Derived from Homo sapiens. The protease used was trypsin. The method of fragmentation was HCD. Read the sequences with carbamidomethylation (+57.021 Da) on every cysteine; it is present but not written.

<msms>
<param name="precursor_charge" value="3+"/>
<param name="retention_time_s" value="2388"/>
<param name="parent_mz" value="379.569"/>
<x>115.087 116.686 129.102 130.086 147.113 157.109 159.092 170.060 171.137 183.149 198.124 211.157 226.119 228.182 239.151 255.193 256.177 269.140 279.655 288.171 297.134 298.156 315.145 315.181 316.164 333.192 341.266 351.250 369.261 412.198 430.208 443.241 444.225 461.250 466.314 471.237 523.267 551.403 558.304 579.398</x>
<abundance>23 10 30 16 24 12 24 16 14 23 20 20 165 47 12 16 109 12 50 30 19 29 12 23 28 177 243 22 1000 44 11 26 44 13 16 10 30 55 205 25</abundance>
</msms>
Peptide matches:
1. RVIPLPQWK [99%]
Modified residues: none
Elemental formula: C55H89N15O11
Intensity explained: 90%
Cleavages seen: 7 of 8
From protein: SAGA-associated factor 29 (SGF29, Q96ES7)
Stretches of unproven order: R1-V2
Fragment annotation: y1-H2O 129.10, y1-NH3 130.09, y1 147.11, immonium W 159.09, internal PQ-CO 198.12, internal PQ 226.12, a2 228.18, b2-NH3 239.15, b2 256.18, y4^2+ 279.66, internal QW 315.15, y2-H2O 315.18, y2-NH3 316.16, y2 333.19, a3 341.27, b3-H2O 351.25, b3 369.26, internal PQW 412.20, y3-H2O 443.24, y3-NH3 444.23, y3 461.25, b4 466.31, a5 551.40, y4 558.30, b5 579.40